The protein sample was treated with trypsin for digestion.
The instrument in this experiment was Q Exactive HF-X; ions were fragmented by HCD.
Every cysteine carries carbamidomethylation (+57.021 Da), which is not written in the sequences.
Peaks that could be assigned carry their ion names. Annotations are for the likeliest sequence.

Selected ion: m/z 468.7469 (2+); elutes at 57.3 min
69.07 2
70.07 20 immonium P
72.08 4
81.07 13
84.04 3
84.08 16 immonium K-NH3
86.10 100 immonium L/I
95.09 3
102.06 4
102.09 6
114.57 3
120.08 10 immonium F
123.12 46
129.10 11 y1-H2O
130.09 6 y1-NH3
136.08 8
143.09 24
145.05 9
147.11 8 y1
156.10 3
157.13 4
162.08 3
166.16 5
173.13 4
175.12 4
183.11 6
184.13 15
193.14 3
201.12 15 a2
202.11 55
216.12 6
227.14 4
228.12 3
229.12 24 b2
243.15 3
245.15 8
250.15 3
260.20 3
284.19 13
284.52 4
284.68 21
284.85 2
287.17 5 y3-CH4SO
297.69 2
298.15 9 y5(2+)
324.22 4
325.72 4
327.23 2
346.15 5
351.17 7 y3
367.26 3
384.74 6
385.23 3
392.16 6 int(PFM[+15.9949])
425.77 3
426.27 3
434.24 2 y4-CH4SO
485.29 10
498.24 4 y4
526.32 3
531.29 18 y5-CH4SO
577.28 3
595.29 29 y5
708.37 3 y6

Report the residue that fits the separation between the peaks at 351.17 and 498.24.
Here the gap is 147.07, a match for phenylalanine (F) with its residue mass of 147.07.

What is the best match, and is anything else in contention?
LDIPFM[+15.9949]GK (high)

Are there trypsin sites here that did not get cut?
The peptide contains none.